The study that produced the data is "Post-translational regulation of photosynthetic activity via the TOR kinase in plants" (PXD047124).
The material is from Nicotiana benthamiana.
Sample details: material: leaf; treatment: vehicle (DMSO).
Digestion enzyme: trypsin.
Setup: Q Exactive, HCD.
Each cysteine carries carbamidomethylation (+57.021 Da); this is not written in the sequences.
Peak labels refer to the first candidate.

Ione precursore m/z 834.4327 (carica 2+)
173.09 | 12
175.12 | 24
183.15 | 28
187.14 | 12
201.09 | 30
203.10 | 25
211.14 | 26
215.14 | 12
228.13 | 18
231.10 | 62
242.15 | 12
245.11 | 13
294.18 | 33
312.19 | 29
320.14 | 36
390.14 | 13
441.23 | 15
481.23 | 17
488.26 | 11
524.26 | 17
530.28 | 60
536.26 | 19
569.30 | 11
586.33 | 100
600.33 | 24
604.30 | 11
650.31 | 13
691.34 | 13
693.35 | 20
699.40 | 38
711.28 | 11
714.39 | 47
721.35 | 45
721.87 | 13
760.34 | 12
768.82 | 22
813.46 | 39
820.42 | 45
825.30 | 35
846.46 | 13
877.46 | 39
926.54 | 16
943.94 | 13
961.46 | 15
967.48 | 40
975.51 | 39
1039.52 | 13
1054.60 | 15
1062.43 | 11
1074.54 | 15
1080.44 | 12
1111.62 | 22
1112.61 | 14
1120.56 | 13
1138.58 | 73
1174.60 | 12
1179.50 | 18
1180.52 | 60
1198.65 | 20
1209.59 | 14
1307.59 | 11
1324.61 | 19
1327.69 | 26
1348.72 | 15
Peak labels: 201.09 = y2-H2O, 294.18 = int PIT-H2O, 312.19 = int PIT, 320.14 = y3, 441.23 = int PITE, 488.26 = b9²⁺, 530.28 = y5, 600.33 = b6, 693.35 = y6, 699.40 = b7, 846.46 = b8, 975.51 = b9, 1120.56 = b10-H2O, 1138.58 = b10, 1348.72 = b12
Candidate peptides:
1. LSGKDVVFEYPITEA 0.90
Elemental formula: C77H118N16O25 | Theoretical neutral mass: 1666.8454 Da | Backbone bonds with an ion: 6 of 14 | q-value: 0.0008 | Order not fixed by the main ion series: L1-V6, P11-I12, T13-A15